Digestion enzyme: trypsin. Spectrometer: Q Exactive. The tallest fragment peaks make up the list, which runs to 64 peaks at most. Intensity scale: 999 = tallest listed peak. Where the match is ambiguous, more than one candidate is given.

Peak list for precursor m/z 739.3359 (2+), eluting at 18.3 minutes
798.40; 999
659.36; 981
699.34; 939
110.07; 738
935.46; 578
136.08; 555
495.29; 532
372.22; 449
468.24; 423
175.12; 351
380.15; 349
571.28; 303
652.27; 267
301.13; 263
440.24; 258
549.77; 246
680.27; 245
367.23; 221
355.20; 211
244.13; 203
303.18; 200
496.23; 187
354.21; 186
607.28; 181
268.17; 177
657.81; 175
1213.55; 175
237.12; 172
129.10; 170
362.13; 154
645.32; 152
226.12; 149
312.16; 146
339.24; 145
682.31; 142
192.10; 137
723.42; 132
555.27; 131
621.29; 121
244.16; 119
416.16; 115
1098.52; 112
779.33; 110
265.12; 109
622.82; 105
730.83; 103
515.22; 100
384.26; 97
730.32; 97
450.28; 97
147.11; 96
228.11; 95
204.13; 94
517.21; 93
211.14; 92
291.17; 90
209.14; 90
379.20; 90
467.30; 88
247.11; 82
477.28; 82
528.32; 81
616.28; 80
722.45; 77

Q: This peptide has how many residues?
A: Peptide length = 11 residues.

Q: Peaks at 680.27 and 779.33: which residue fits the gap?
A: The spacing comes out at 99.06. That corresponds to valine (V), residue mass 99.07.

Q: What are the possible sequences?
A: {"YTDYHVQMHQR": "99%"}

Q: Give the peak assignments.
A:
110.07  immonium H
136.08  immonium Y
175.12  y1
237.12  a2
247.11  b2-18
265.12  b2
301.13  int(YH)
303.18  y2
362.13  b3-18
380.15  b3
416.16  int(DYH)
440.24  y3
468.24  y7^2+
517.21  int(TDYH)
549.77  y8^2+
571.28  y4
607.28  y9^2+
652.27  b10^2+
657.81  y10^2+
680.27  b5
682.31  y5-17
699.34  y5
730.32  precursor-18^2+
730.83  precursor-17^2+
779.33  b6
798.40  y6
935.46  y7
1098.52  y8
1213.55  y9

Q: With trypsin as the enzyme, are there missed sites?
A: No missed sites.

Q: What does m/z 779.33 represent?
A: m/z 779.33 is assigned as b6, that is, the first 6 residues (YTDYHV), charge 1+.

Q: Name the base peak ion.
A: That's y6 at m/z 798.40, in other words the last 6 residues (VQMHQR), charge 1+.